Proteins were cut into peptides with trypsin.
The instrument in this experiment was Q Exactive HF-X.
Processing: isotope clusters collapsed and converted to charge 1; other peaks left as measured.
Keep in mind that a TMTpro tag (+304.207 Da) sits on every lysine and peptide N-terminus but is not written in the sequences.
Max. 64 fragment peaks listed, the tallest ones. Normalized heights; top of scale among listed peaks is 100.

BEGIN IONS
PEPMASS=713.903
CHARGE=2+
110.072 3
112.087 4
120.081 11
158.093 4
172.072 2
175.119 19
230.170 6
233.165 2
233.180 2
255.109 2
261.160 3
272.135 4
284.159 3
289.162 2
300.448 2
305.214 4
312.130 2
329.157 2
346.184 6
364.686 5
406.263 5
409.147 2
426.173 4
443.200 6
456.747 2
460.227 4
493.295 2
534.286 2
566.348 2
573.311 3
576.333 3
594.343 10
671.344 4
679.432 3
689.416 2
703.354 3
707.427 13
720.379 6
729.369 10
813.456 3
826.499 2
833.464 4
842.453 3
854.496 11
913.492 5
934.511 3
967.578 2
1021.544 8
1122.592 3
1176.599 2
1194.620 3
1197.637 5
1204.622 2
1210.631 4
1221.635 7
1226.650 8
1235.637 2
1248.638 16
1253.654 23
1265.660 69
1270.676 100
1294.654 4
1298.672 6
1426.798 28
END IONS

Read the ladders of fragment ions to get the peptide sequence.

From precursor m/z 713.903 and charge 2+, the neutral mass comes to 1425.791 Da.

Take water plus a proton (19.018) as the start and read the y series from the C-terminus:
y1 175.119: +156.101 = R
y2 289.162: +114.043 = N
y3 346.184: +57.022 = G
y4 460.227: +114.043 = N
y5 573.311: +113.084 = L/I
y6 720.379: +147.068 = F
y7 833.464: +113.085 = L/I
y8 934.511: +101.047 = T
y9 1021.544: +87.033 = S
End of the y ladder to MH+: 405.25 = T with the terminal +304.21

The b series goes from the N-terminus, and its starting value is a proton (1.007):
b1 406.263: +405.256 = T with the terminal +304.21
b2 493.295: +87.032 = S
b3 594.343: +101.048 = T
b4 707.427: +113.084 = L/I
b5 854.496: +147.069 = F
b6 967.578: +113.082 = L/I

Answer: the peptide is TSTIFLNGNR, with calculated mass 1425.790 Da. Telling L from I takes more than these masses.

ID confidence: 99%
Assignments:
175.12	y1
289.16	y2
346.18	y3
460.23	y4
573.31	y5
720.38	y6
833.46	y7
934.51	y8
1021.54	y9
406.26	b1
493.30	b2
594.34	b3
707.43	b4
854.50	b5
967.58	b6
158.09	y1-NH3
272.14	y2-NH3
329.16	y3-NH3
443.20	y4-NH3
703.35	y6-NH3
576.33	b3-H2O
689.42	b4-H2O
566.35	a3
679.43	a4
826.50	a5
1426.80	parent
112.09	imm R-NH3
120.08	imm F
305.21	whole tag